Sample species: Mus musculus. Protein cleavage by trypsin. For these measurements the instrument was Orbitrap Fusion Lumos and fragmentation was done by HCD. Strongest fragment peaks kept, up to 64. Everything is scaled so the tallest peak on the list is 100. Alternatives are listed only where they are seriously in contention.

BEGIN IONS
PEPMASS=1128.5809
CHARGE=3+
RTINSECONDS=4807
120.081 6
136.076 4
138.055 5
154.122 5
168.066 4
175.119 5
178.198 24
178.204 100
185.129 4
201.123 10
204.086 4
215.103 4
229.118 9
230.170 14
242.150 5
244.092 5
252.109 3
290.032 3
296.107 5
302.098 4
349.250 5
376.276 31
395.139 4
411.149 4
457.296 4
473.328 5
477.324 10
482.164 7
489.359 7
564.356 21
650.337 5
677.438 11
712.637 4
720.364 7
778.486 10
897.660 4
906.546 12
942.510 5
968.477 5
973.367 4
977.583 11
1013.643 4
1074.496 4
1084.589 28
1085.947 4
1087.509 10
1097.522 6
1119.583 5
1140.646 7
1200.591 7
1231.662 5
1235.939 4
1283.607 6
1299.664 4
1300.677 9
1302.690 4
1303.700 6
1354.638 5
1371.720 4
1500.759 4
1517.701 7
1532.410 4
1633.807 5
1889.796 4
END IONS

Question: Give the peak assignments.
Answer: y1 at 376.276, y2 at 477.324, y3 at 564.356, y4 at 677.438, y5 at 778.486, y6 at 906.546, y7 at 977.583, y8 at 1140.646, y9 at 1300.677, y10 at 1371.720, y11 at 1500.759, b2 at 185.129, b10 at 1087.509, b11 at 1200.591, b12 at 1299.664, internal GLA at 242.150, internal AC[Carbamidomethyl]Y at 395.139, Y immonium at 136.076, intact tag at 230.170

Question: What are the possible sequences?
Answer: LAINQGM[Oxidation]EVDLVTGLAIEEAC[Carbamidomethyl]YAQTISTK[TMT6plex]
Reliability: very high

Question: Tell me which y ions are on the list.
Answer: y1, y2, y3, y4, y5, y6, y7, y8, y9, y10 and y11.

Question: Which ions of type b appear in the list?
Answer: b2, b10, b11 and b12.

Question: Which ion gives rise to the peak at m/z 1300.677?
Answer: m/z 1300.677 is due to y9, that is, the last 9 residues (CYAQTISTK), charge 1+.